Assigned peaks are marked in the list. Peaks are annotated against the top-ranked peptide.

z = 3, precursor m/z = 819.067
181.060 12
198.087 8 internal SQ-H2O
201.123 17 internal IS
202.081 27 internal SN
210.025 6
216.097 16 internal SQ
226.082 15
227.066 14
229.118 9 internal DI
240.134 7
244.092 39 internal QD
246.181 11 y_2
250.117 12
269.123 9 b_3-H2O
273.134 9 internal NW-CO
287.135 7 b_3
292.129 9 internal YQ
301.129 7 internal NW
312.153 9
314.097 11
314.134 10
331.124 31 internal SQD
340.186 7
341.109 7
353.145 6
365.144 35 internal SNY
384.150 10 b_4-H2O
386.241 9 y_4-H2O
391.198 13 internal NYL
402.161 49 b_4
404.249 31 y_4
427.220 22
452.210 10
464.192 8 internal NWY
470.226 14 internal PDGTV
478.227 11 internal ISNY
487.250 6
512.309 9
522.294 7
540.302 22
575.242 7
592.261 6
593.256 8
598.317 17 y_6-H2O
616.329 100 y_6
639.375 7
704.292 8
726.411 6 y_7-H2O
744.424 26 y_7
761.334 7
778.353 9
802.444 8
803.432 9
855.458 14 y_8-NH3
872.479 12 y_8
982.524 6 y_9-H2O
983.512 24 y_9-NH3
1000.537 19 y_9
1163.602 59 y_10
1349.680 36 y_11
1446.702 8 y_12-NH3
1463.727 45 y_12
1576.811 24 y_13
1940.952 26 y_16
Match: ASQDISNYLNWYQQKPDGTVK (0.99)
Mods: none
Intensity explained: 75%
Cleavages seen: 13 of 20
Measured neutral mass: 2454.179 Da
Order not fixed by the main ion series: A1-Q3, S6-Y8, P16-D17, G18-T19, V20-K21

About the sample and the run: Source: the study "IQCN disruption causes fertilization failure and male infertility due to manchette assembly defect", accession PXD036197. The material is from Mus musculus. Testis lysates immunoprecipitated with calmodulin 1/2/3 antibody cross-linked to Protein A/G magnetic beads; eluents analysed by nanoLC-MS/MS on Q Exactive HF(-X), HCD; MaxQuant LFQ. Sample conditions: strain: C57BL/6J; material: testis; time: 8 weeks of age; extract: calmodulin immunoprecipitation eluate. For digestion, trypsin was used. Data were collected on Q Exactive HF. Multiply charged fragments may be listed at their singly charged m/z, since the data were charge-deconvoluted.